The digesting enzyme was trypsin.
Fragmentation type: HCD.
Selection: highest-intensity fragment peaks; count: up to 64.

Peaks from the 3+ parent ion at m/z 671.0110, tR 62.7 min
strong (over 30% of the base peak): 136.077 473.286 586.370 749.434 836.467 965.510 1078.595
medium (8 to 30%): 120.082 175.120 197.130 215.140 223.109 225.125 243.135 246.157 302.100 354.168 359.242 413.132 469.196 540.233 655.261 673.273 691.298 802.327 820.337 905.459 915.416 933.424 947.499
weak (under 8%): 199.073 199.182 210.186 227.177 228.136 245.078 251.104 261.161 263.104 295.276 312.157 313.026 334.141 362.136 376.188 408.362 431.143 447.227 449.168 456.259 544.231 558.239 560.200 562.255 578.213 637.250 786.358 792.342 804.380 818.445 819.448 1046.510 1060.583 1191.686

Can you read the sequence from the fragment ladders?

From precursor m/z 671.0110 and charge 3+, the neutral mass comes to 2010.011 Da.

From a start of water plus a proton (19.018), the y ions read from the C-terminal end:
y1 175.120: +156.102 = R
y2 246.157: +71.037 = A
y3 359.242: +113.085 = L/I
y4 473.286: +114.044 = N
y5 586.370: +113.084 = L/I
y6 749.434: +163.064 = Y
y7 836.467: +87.033 = S
y8 965.510: +129.043 = E
y9 1078.595: +113.085 = L/I
y10 1191.686: +113.091 = L/I
What remains between the final y ion and the whole peptide (MH+)? 819.33 = an unassigned stretch

The b-ion series, read from the N-terminus, with a start of 1.007 (one proton):
b2 243.135: +242.128 = a gap consistent with E + L/I, or K + N
b 558.239: +315.104 = a gap consistent with E + W
b 673.273: +115.034 = D
b 820.337: +147.064 = F
b 933.424: +113.087 = L/I
b 1046.510: +113.086 = L/I

Result: <242.128><315.104>DFLLESYLNLAR, incomplete where a mass is shown. L = Leu or Ile.

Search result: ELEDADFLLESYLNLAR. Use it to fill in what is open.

- EL: calculated 242.127, observed 242.128
- EDA: calculated 315.107, observed 315.104
The whole peptide comes to 2009.995 Da, against 2010.011 measured.

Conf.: 99%
Assigned peaks: 836.47: y7 | 965.51: y8 | 586.37: y5 | 473.29: y4 | 749.43: y6 | 1078.60: y9 | 136.08: Imm-Y | 820.34: b7 | 215.14: a2 | 933.42: b8 | 243.14: b2 | 655.26: b6-H2O | 673.27: b6 | 120.08: Imm-F | 469.20: b4-H2O | 175.12: y1 | 246.16: y2 | 802.33: b7-H2O | 947.50: y8-H2O | 225.13: b2-H2O | 540.23: b5-H2O | 359.24: y3 | 223.11: internal-SY-CO | 915.42: b8-H2O | 302.10: internal-DAD | 354.17: b3-H2O | 431.14: internal-EDAD | 245.08: internal-ED | 449.17: internal-DADF | 376.19: internal-DFL | 263.10: internal-DF | 334.14: internal-ADF | 228.14: internal-LN | 1060.58: y9-H2O | 819.45: y7-NH3 | 199.18: internal-LL-CO | 1191.69: y10 | 456.26: y4-NH3 | 261.16: internal-FL | 447.23: internal-ADFL | 1046.51: b9 | 792.34: a7 | 251.10: internal-SY | 227.18: internal-LL | 558.24: b5